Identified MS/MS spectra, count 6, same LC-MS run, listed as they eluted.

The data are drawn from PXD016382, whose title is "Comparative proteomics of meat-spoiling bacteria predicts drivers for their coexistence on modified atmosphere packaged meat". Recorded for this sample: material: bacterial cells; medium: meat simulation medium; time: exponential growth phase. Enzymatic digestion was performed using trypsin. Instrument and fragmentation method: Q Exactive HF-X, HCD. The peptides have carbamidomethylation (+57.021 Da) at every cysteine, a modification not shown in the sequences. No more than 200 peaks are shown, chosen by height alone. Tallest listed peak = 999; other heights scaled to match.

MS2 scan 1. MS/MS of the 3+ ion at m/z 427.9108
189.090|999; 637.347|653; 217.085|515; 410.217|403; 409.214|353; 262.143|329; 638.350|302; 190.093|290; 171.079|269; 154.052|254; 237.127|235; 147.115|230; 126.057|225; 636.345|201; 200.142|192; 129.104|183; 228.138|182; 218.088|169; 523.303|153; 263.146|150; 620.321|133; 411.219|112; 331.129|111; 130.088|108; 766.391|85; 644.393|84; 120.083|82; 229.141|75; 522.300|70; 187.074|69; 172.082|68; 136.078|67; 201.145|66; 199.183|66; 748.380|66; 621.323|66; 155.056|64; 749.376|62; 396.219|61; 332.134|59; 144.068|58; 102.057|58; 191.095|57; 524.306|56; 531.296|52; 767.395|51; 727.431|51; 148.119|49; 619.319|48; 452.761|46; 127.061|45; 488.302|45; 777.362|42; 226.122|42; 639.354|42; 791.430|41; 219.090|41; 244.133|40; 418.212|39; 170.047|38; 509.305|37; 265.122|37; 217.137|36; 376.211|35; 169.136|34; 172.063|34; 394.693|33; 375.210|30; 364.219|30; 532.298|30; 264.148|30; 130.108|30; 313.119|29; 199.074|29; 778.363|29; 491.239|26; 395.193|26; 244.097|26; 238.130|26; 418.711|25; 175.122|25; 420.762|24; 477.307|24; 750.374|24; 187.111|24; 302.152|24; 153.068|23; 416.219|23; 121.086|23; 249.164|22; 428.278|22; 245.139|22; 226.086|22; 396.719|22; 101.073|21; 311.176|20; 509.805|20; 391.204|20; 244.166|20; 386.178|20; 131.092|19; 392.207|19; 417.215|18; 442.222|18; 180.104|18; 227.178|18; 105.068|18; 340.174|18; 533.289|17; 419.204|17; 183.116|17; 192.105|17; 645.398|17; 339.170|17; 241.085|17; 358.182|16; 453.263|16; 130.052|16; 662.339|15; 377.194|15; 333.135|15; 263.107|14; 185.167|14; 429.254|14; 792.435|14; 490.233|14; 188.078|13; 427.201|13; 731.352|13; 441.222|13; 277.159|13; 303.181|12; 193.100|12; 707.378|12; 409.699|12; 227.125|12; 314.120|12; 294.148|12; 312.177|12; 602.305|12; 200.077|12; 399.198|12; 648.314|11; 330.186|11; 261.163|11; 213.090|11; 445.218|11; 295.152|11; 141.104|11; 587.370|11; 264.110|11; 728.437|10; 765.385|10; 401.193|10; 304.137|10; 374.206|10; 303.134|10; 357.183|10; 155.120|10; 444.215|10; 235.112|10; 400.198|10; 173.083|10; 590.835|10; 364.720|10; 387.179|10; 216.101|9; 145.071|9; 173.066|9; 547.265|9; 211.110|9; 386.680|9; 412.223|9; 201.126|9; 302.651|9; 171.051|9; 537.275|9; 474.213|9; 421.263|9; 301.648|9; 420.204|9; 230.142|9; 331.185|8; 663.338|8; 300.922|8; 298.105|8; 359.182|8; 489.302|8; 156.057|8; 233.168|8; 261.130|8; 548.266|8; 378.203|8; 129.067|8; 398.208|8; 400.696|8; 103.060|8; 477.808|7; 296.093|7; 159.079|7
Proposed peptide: TYLIM[+15.9949]GVANKR
Est. probability: 90%
Calculated mass: 1280.6911 Da
Intensity explained: 11%
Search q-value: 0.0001
Labelled peaks: 175.122 y1, 488.302 y4, 587.370 y5, 644.393 y6, 791.430 y7, 396.219 y7++, 452.761 y8++, 509.305 y9++, 590.835 y10++, 265.122 b2, 727.431 y7-CH4SO, 364.219 y7-CH4SO++, 420.762 y8-CH4SO++, 477.307 y9-CH4SO++, 620.321 b5-H2O, 237.127 a2, 136.078 imm Y, 238.130 a2 iso1, 364.720 y7-CH4SO++ iso1, 396.719 y7++ iso1, 421.263 y8-CH4SO++ iso1, 453.263 y8++ iso1, 477.808 y9-CH4SO++ iso1, 489.302 y4 iso1, 509.805 y9++ iso1, 621.323 b5-H2O iso1, 645.398 y6 iso1, 728.437 y7-CH4SO iso1, 792.435 y7 iso1
Likely also present: SENIFDK [z=2] - 147.115 y1, 217.085 b2, 262.143 y2, 331.129 b3, 409.214 y3, 444.215 b4, 522.300 y4, 636.345 y5, 765.385 y6

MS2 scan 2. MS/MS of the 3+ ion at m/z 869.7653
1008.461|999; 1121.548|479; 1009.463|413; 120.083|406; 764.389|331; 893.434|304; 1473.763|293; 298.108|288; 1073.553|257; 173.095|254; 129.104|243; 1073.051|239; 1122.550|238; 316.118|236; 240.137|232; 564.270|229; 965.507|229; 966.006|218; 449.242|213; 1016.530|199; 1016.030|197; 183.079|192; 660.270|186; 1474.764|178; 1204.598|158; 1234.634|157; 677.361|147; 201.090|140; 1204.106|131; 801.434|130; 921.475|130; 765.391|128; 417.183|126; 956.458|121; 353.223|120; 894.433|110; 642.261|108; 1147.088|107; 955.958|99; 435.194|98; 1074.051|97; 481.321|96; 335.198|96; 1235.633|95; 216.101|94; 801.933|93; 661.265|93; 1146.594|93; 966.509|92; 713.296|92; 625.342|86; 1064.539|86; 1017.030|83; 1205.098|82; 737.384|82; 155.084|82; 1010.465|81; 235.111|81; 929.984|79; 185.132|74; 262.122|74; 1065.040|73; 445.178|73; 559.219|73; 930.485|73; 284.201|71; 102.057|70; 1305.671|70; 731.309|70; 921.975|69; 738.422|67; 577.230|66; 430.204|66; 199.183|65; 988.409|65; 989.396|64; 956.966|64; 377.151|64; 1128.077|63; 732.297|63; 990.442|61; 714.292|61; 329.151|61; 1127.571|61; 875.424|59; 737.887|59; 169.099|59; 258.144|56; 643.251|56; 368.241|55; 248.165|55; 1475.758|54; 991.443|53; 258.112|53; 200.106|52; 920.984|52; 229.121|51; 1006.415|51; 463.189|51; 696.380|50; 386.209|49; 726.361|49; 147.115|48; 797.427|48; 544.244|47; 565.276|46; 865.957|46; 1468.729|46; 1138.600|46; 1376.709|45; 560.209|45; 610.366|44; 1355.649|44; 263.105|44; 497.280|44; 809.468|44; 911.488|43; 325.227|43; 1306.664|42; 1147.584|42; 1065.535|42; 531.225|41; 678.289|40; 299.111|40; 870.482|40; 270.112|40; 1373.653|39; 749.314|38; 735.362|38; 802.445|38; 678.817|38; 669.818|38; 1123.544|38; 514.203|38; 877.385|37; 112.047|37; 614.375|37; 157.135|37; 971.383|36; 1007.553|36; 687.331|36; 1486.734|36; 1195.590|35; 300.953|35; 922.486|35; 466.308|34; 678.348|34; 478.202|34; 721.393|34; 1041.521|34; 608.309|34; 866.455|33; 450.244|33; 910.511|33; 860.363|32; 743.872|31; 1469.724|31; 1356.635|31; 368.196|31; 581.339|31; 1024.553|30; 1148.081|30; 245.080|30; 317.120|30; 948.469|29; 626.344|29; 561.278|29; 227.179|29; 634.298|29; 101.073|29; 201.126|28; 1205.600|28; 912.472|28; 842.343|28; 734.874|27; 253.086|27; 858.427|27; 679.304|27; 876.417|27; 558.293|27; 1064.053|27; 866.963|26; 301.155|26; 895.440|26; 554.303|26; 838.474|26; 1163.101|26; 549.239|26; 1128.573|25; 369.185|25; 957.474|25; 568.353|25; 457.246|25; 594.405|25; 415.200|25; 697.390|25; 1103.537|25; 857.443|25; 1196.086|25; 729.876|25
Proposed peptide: EADFNTAQEKPAALIDESLDNSTK
Est. probability: 99%
Calculated mass: 2606.2348 Da
Intensity explained: 81%
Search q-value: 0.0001
Labelled peaks: 147.115 y1, 248.165 y2, 335.198 y3, 449.242 y4, 564.270 y5, 677.361 y6, 764.389 y7, 893.434 y8, 1008.461 y9, 1121.548 y10, 561.278 y10++, 1234.634 y11, 1305.671 y12, 1376.709 y13, 1473.763 y14, 737.384 y14++, 801.434 y15++, 865.957 y16++, 929.984 y17++, 965.507 y18++, 1016.030 y19++, 1073.051 y20++, 1146.594 y21++, 1204.106 y22++, 201.090 b2, 316.118 b3, 463.189 b4, 577.230 b5, 678.289 b6, 749.314 b7, 877.385 b8, 1373.653 b13, 687.331 b13++, 1486.734 b14, 743.872 b14++, 129.104 y1-H2O, 875.424 y8-H2O, 990.442 y9-H2O, 1103.537 y10-H2O, 857.443 y16-NH3++, 920.984 y17-H2O++, 921.475 y17-NH3++, 1064.053 y20-H2O++, 1064.539 y20-NH3++, 1195.590 y22-NH3++, 183.079 b2-H2O, 298.108 b3-H2O, 445.178 b4-H2O, 559.219 b5-H2O, 560.209 b5-NH3, 660.270 b6-H2O, 731.309 b7-H2O, 732.297 b7-NH3, 988.409 b9-H2O, 989.396 b9-NH3, 1355.649 b13-H2O, 1356.635 b13-NH3, 678.817 b13-NH3++, 1468.729 b14-H2O, 734.874 b14-H2O++, 735.362 b14-NH3++, 102.057 a1, 173.095 a2, 435.194 a4, 549.239 a5, 157.135 AL-CO internal, 169.099 PA internal, 185.132 AL internal, 199.183 LI-CO internal, 200.106 AQ internal, 201.126 SL internal, 216.101 NT internal, 227.179 LI internal, 229.121 ID internal, 235.111 DF-CO internal, 240.137 PAA internal, 245.080 DE internal, 258.112 QE internal, 262.122 FN internal, 263.105 DF internal, 301.155 TAQ internal, 329.151 AQE internal, 353.223 PAAL internal, 368.196 QEK-H2O internal, 377.151 DFN internal, 386.209 QEK internal, 415.200 NTAQ internal, 457.246 AQEK internal, 466.308 PAALI internal, 478.202 DFNT internal, 581.339 PAALID internal, 101.073 imm Q, 120.083 imm F, 299.111 b3-H2O iso1, 317.120 b3 iso1, 450.244 y4 iso1, 565.276 y5 iso1, 737.887 y14++ iso1, 765.391 y7 iso1, 801.933 y15++ iso1, 866.455 y16++ iso1, 866.963 y16++ iso2, 894.433 y8 iso1, 895.440 y8 iso2, 921.975 y17-NH3++ iso1, 930.485 y17++ iso1, 966.006 y18++ iso1, 966.509 y18++ iso2, 991.443 y9-H2O iso1, 1009.463 y9 iso1, 1010.465 y9 iso2, 1016.530 y19++ iso1, 1017.030 y19++ iso2, 1065.040 y20-NH3++ iso1, 1065.535 y20-NH3++ iso2, 1073.553 y20++ iso1, 1074.051 y20++ iso2, 1122.550 y10 iso1, 1123.544 y10 iso2, 1147.088 y21++ iso1, 1147.584 y21++ iso2, 1148.081 y21++ iso3, 1196.086 y22-NH3++ iso1, 1204.598 y22++ iso1, 1205.098 y22++ iso2, 1205.600 y22++ iso3, 1235.633 y11 iso1, 1306.664 y12 iso1, 1469.724 b14-H2O iso1, 1474.764 y14 iso1, 1475.758 y14 iso2

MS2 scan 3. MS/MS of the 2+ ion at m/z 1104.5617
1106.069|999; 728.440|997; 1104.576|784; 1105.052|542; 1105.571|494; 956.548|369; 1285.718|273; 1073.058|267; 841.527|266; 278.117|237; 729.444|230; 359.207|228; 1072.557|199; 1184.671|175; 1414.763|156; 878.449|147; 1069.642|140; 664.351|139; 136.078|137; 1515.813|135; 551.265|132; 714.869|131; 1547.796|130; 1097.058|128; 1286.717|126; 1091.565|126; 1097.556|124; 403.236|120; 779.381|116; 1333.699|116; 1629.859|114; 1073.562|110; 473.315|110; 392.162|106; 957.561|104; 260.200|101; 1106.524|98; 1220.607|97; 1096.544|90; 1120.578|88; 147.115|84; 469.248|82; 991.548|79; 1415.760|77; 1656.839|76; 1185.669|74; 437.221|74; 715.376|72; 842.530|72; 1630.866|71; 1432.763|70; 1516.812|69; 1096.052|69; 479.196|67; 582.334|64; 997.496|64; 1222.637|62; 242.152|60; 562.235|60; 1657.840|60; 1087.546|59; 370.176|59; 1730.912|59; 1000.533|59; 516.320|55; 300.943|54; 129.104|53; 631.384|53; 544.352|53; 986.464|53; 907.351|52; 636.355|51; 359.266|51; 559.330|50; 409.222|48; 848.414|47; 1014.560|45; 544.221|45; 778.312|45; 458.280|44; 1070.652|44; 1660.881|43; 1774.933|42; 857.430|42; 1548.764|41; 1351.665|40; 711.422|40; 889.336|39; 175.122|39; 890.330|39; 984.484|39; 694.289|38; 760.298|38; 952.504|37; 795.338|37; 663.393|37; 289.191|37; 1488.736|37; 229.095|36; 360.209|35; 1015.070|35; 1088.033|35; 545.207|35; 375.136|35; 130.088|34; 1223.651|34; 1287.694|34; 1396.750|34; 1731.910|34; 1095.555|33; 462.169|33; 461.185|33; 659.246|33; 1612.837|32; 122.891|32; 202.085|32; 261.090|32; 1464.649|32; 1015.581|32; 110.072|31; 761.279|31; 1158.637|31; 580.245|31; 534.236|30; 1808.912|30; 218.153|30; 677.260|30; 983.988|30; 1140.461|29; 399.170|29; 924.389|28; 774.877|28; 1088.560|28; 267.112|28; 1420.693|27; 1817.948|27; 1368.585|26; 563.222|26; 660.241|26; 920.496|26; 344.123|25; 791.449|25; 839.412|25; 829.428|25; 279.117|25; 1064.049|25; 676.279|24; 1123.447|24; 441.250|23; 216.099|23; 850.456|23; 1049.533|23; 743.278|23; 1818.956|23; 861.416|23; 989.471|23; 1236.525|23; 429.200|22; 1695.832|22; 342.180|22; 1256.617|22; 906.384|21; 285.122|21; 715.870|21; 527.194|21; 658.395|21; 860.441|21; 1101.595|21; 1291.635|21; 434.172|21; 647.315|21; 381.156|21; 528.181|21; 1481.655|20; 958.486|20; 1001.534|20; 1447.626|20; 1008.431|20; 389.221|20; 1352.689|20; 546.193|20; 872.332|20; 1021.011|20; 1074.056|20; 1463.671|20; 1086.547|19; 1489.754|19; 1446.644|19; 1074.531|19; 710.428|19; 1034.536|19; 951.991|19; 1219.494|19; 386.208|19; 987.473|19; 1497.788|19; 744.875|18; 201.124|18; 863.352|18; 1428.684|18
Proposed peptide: LQFETTHEGNVFM[+15.9949]VTVPSR
Est. probability: 90%
Calculated mass: 2207.0681 Da
Intensity explained: 12%
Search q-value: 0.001
Labelled peaks: 175.122 y1, 359.207 y3, 458.280 y4, 559.330 y5, 658.395 y6, 952.504 y8, 1222.637 y11, 1351.665 y12, 1488.736 y13, 744.875 y13++, 983.988 y17++, 242.152 b2, 389.221 b3, 857.430 b7, 986.464 b8, 1256.617 b11, 342.180 y3-NH3, 441.250 y4-NH3, 1034.536 y9-NH3, 1158.637 y11-CH4SO, 839.412 b7-H2O, 829.428 a7, 1072.557 p-CH4SO++, 1095.555 p-H2O++, 1096.052 p-NH3++, 110.072 imm H, 360.209 y3 iso1, 984.484 y17++ iso1, 987.473 b8 iso1, 1073.058 p-CH4SO++ iso1, 1073.562 p-CH4SO++ iso2, 1074.056 p-CH4SO++ iso3, 1096.544 p-NH3++ iso1

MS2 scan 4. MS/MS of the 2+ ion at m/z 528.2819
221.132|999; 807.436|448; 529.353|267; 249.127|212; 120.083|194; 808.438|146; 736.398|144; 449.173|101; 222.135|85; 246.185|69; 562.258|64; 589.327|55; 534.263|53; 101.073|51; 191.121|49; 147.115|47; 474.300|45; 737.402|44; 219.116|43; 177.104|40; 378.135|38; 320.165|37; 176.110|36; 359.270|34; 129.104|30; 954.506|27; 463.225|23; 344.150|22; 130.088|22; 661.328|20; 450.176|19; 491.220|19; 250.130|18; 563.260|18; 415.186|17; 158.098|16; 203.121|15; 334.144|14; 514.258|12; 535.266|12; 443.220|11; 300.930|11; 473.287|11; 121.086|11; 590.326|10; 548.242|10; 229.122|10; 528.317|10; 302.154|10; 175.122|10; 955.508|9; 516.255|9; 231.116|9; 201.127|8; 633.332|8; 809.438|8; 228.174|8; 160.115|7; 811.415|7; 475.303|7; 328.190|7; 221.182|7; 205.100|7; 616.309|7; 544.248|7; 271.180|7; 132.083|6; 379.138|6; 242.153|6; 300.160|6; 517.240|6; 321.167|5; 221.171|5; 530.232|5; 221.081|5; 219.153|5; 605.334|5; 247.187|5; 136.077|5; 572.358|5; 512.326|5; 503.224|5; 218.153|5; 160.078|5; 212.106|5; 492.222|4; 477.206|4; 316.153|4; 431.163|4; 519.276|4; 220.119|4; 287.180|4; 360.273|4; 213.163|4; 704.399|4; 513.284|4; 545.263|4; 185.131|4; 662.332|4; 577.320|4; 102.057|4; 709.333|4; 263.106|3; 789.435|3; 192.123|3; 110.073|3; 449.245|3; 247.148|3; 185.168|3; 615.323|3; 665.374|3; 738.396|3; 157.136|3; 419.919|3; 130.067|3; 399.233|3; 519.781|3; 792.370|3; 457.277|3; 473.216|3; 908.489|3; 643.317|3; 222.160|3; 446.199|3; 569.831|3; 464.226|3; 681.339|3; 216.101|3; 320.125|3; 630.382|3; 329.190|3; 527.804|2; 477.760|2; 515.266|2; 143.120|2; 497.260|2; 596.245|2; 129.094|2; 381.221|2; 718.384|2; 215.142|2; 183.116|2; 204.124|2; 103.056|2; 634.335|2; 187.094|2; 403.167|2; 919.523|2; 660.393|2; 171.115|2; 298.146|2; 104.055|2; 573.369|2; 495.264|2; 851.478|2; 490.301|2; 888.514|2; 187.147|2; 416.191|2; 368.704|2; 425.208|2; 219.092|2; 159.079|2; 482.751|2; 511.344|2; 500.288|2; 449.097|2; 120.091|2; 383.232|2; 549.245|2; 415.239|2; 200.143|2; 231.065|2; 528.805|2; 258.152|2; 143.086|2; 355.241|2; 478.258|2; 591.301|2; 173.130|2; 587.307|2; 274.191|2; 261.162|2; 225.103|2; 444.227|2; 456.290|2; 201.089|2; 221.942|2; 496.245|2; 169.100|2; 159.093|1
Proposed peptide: TFAFDDIVK
Est. probability: 99%
Calculated mass: 1054.5335 Da
Intensity explained: 73%
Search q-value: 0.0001
Labelled peaks: 147.115 y1, 246.185 y2, 359.270 y3, 474.300 y4, 589.327 y5, 736.398 y6, 368.704 y6++, 807.436 y7, 954.506 y8, 477.760 y8++, 249.127 b2, 320.165 b3, 129.104 y1-H2O, 130.088 y1-NH3, 228.174 y2-H2O, 456.290 y4-H2O, 457.277 y4-NH3, 718.384 y6-H2O, 231.116 b2-H2O, 302.154 b3-H2O, 792.370 b7-H2O, 221.132 a2, 519.276 p-H2O++, 185.168 IV-CO internal, 191.121 FA-CO internal, 201.127 DI-CO internal, 213.163 IV internal, 219.116 FA internal, 229.122 DI internal, 231.065 DD internal, 263.106 FD internal, 328.190 DIV internal, 334.144 AFD internal, 344.150 DDI internal, 378.135 FDD internal, 443.220 DDIV internal, 449.173 AFDD internal, 491.220 FDDI internal, 120.083 imm F, 121.086 imm F iso1, 192.123 FA-CO internal iso1, 220.119 FA internal iso1, 247.187 y2 iso1, 250.130 b2 iso1, 321.167 b3 iso1, 329.190 DIV internal iso1, 360.273 y3 iso1, 379.138 FDD internal iso1, 444.227 DDIV internal iso1, 450.176 AFDD internal iso1, 475.303 y4 iso1, 478.258 y8++ iso1, 492.222 FDDI internal iso1, 519.781 p-H2O++ iso1, 590.326 y5 iso1, 737.402 y6 iso1, 808.438 y7 iso1, 809.438 y7 iso2, 955.508 y8 iso1

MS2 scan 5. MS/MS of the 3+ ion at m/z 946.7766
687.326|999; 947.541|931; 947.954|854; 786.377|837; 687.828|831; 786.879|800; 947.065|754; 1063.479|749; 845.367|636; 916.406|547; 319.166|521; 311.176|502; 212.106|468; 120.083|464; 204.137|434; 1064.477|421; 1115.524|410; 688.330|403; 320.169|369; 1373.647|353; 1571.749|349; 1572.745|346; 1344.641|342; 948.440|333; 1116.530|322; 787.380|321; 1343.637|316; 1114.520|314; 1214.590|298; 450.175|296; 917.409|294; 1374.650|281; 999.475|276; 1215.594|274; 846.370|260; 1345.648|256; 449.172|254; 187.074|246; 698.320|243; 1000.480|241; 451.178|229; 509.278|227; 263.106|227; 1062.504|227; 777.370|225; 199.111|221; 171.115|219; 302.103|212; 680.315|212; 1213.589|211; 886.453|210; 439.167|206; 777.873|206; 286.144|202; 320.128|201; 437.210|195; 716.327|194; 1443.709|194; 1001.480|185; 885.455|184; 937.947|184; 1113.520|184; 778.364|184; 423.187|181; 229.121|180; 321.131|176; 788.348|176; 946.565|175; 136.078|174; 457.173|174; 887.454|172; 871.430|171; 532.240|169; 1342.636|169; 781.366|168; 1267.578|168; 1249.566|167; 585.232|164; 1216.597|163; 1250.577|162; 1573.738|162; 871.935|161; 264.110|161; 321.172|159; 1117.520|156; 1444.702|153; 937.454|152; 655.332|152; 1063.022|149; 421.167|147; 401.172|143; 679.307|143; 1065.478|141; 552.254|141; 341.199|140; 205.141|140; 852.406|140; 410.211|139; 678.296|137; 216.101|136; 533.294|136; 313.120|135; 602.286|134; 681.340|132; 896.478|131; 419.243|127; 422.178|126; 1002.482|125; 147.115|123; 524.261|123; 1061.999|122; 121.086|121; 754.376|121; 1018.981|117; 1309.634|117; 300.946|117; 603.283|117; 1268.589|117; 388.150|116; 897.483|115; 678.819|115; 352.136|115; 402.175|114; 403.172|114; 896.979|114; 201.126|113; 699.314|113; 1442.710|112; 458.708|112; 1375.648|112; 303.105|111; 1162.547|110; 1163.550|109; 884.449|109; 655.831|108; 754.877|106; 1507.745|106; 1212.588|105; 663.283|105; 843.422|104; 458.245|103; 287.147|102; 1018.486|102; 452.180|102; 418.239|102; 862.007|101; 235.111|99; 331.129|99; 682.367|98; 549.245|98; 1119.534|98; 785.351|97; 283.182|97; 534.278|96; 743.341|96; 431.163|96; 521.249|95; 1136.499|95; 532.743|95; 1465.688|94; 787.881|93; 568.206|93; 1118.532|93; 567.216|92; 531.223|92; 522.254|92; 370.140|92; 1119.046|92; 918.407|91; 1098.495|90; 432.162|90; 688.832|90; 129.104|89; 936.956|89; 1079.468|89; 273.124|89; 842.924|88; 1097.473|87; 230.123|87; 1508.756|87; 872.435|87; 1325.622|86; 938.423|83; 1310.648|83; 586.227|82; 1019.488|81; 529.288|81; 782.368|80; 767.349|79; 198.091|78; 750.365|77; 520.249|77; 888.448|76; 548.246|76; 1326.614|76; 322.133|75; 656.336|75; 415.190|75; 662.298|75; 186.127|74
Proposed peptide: GGTDGSQLSYMGLPTPNVFAGGENM[+15.9949]HGK
Est. probability: 99%
Calculated mass: 2837.2749 Da
Intensity explained: 54%
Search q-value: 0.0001
Labelled peaks: 147.115 y1, 204.137 y2, 341.199 y3, 602.286 y5, 788.348 y7, 845.367 y8, 423.187 y8++, 916.406 y9, 458.708 y9++, 1063.479 y10, 532.240 y10++, 1162.547 y11, 1373.647 y13, 687.326 y13++, 1571.749 y15, 786.377 y15++, 842.924 y16++, 871.430 y17++, 936.956 y18++, 1018.486 y19++, 1061.999 y20++, 216.101 b3, 331.129 b4, 388.150 b5, 716.327 b8, 1097.473 b11, 1267.578 b13, 1465.688 b15, 129.104 y1-H2O, 186.127 y2-H2O, 781.366 y8-CH4SO, 852.406 y9-CH4SO, 999.475 y10-CH4SO, 1212.588 y12-CH4SO, 678.819 y13-NH3++, 1507.745 y15-CH4SO, 754.376 y15-CH4SO++, 777.370 y15-H2O++, 198.091 b3-H2O, 313.120 b4-H2O, 370.140 b5-H2O, 457.173 b6-H2O, 585.232 b7-H2O, 698.320 b8-H2O, 785.351 b9-H2O, 1079.468 b11-H2O, 1249.566 b13-H2O, 688.330 a8, 171.115 GL internal, 187.074 GE internal, 199.111 PT internal, 201.126 LS internal, 212.106 PN internal, 273.124 GSQ internal, 311.176 PNV internal, 352.136 YMG internal, 410.211 PTPN internal, 439.167 SYMG internal, 458.245 PNVF internal, 509.278 PTPNV internal, 529.288 PNVFA internal, 120.083 imm F, 136.078 imm Y, 121.086 imm F iso1, 205.141 y2 iso1, 532.743 y10++ iso1, 687.828 y13++ iso1, 754.877 y15-CH4SO++ iso1, 777.873 y15-H2O++ iso1, 782.368 y8-CH4SO iso1, 786.879 y15++ iso1, 787.380 y15++ iso2, 787.881 y15++ iso3, 843.422 y16++ iso1, 846.370 y8 iso1, 871.935 y17++ iso1, 872.435 y17++ iso2, 917.409 y9 iso1, 918.407 y9 iso2, 937.454 y18++ iso1, 1000.480 y10-CH4SO iso1, 1001.480 y10-CH4SO iso2, 1002.482 y10-CH4SO iso3, 1018.981 y19++ iso1, 1019.488 y19++ iso2, 1062.504 y20++ iso1, 1064.477 y10 iso1, 1065.478 y10 iso2, 1163.550 y11 iso1, 1250.577 b13-H2O iso1, 1268.589 b13 iso1, 1374.650 y13 iso1, 1375.648 y13 iso2, 1508.756 y15-CH4SO iso1, 1572.745 y15 iso1, 1573.738 y15 iso2

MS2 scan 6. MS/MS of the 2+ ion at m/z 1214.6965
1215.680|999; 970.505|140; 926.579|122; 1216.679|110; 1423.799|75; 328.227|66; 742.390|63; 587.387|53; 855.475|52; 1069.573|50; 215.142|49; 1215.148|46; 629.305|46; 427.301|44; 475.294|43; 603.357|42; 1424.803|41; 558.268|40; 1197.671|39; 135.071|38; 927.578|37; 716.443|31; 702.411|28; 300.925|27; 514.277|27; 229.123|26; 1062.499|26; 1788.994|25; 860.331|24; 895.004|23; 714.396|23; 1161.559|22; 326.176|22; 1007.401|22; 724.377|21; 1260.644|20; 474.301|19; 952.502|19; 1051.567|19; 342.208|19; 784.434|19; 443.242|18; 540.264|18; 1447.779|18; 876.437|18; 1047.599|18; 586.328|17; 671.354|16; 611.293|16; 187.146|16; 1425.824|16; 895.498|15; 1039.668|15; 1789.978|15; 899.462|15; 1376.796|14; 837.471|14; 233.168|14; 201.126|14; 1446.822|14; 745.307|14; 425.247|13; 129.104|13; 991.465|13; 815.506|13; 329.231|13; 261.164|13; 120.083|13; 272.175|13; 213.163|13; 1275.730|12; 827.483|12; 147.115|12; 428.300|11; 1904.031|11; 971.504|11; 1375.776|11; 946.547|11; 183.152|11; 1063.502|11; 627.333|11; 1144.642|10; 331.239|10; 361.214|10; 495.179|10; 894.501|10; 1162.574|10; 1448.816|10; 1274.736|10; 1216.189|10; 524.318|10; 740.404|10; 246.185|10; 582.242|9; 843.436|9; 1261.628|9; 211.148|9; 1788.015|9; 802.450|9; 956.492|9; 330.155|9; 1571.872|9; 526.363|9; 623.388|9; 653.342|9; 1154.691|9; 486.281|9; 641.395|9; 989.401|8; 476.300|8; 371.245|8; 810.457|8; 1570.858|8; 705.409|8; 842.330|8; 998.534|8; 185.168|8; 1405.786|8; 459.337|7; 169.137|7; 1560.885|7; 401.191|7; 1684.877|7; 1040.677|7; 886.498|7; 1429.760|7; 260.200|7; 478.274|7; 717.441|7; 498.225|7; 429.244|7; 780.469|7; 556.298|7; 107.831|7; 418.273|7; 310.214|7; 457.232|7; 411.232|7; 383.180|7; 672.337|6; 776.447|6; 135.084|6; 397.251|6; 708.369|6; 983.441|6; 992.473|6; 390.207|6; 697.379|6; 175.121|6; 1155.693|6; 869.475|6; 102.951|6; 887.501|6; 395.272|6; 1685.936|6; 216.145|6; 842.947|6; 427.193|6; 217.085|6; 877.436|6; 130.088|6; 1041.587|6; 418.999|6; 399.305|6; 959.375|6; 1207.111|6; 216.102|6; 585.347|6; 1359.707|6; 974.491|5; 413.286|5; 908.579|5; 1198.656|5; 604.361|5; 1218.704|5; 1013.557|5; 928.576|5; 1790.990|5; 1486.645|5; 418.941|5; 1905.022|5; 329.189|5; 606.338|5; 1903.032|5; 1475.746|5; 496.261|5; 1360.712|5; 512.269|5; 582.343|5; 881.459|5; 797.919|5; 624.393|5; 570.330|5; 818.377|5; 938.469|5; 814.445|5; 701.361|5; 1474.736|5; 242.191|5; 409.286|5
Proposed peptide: TLIVVDPMLATGGSAILAMDALKK
Est. probability: 90%
Calculated mass: 2427.3481 Da
Intensity explained: 10%
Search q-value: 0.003
Labelled peaks: 147.115 y1, 459.337 y4, 705.409 y6, 776.447 y7, 1274.736 y13, 1375.776 y14, 1446.822 y15, 780.469 y16++, 1788.015 y18, 894.501 y18++, 1903.032 y19, 215.142 b2, 328.227 b3, 427.301 b4, 526.363 b5, 641.395 b6, 869.475 b8, 129.104 y1-H2O, 130.088 y1-NH3, 837.471 y17-NH3++, 310.214 b3-H2O, 409.286 b4-H2O, 623.388 b6-H2O, 187.146 a2, 399.305 a4, 216.145 b2 iso1, 329.231 b3 iso1, 428.300 b4 iso1, 624.393 b6-H2O iso1, 1275.730 y13 iso1, 1904.031 y19 iso1, 1905.022 y19 iso2